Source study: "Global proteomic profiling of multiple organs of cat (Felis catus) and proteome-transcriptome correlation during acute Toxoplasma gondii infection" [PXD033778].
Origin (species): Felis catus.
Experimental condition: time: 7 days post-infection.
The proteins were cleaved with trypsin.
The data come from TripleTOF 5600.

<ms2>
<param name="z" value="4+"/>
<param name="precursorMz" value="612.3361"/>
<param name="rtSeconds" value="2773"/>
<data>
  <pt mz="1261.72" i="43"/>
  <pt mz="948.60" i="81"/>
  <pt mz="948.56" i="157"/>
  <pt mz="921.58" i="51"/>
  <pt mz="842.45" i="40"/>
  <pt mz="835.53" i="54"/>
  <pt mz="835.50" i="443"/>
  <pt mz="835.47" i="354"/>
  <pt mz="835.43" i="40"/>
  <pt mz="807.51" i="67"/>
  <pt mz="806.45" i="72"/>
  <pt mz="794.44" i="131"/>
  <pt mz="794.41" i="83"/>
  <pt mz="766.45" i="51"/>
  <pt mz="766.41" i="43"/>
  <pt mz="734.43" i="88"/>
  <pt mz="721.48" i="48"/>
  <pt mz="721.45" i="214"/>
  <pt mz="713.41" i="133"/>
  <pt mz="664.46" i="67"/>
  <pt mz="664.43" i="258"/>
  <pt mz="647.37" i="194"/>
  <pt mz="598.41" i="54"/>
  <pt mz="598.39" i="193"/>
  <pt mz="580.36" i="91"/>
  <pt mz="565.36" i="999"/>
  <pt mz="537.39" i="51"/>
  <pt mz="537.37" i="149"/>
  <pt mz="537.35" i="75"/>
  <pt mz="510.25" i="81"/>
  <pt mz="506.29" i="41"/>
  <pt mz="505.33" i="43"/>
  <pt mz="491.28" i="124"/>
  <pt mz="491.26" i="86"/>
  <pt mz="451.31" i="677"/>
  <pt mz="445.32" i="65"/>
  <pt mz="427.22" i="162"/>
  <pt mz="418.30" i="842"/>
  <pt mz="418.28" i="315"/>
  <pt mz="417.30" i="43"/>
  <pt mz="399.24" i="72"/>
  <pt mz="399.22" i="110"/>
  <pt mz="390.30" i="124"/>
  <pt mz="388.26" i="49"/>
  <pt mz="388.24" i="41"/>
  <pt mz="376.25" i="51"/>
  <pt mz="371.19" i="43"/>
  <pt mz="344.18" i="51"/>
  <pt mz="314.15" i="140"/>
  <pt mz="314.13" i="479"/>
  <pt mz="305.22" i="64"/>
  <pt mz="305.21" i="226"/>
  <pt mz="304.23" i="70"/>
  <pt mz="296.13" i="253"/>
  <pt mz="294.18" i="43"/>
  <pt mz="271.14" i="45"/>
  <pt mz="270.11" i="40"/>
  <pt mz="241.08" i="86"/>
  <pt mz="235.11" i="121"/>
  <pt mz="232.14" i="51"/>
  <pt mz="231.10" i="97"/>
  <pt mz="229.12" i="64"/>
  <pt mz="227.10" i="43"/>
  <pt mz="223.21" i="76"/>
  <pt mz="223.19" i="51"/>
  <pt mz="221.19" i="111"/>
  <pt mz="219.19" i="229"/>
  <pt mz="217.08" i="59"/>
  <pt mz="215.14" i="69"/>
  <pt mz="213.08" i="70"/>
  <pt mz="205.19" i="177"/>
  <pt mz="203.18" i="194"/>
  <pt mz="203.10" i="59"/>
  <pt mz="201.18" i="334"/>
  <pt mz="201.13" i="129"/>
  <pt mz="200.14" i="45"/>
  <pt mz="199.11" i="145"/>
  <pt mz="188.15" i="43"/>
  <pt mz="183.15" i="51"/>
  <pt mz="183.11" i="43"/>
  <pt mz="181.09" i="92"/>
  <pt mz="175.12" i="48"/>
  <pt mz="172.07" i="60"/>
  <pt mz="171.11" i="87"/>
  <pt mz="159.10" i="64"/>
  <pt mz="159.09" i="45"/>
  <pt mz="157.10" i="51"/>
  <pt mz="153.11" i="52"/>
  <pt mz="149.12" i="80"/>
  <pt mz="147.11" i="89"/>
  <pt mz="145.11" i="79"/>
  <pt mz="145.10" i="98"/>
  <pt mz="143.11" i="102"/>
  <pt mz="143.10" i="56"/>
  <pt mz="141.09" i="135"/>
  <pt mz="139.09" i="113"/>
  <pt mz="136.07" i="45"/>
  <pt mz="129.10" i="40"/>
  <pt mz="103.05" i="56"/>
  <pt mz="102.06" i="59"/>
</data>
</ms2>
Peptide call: (+304.21)-LFVGNLPTDITEEDFK(+304.21)
Confidence: confident
Modified residues: an iTRAQ 8-plex tag on the N-terminus and an iTRAQ 8-plex tag on K16
Chemical formula: C98[13C]14H176N24[15N]2O34
Monoisotopic mass: 2445.3253 Da
Precursor error: -4.1 ppm
Backbone bonds with an ion: 11 of 15
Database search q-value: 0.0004
From protein: Paraspeckle component 1 (PSPC1, A0ABI7ZLU1)
Species: Felis catus
Precursor neutral mass: 2445.315 Da
Residues whose order the peaks leave open: P7-D9, I10-E12
Ions assigned:
102.06 → Imm-E
296.13 → int(PTD-18)
305.21 → tag ion
314.13 → int(PTD)
390.30 → a1
418.30 → b1
451.31 → y1
537.37 → a2
565.36 → b2
598.39 → y2
664.43 → b3
713.41 → y3
721.45 → b4
835.50 → b5
842.45 → y4
948.60 → b6
1261.72 → b9